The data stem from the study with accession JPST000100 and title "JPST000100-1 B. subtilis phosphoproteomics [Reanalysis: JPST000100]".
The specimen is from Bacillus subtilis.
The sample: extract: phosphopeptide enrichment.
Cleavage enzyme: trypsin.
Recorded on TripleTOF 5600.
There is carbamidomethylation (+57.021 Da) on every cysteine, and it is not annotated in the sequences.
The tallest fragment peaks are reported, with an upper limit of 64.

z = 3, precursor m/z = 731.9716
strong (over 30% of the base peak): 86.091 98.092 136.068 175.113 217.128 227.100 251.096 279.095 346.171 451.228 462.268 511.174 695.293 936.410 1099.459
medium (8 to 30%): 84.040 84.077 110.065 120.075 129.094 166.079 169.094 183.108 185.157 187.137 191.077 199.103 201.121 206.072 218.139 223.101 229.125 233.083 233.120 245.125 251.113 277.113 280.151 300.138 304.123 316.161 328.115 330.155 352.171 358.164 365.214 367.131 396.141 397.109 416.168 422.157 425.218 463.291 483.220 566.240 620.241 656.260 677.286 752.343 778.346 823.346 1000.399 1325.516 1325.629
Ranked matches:
#1 DYYSIYPEYGTM[+15.9949]EDFER - 90%
Mods: oxidation on M12; Molecular formula: C99H132N20O35S; Explained intensity: 13%; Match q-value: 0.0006; Residues whose order the peaks leave open: D1-Y2, Y3-Y9, G10-M12, E13-D14, F15-R17
Identified fragments:
b2: 279.10
y5: 695.29
y8-64: 936.41
y3: 451.23
b4-18: 511.17
y5-18: 677.29
y8: 1000.40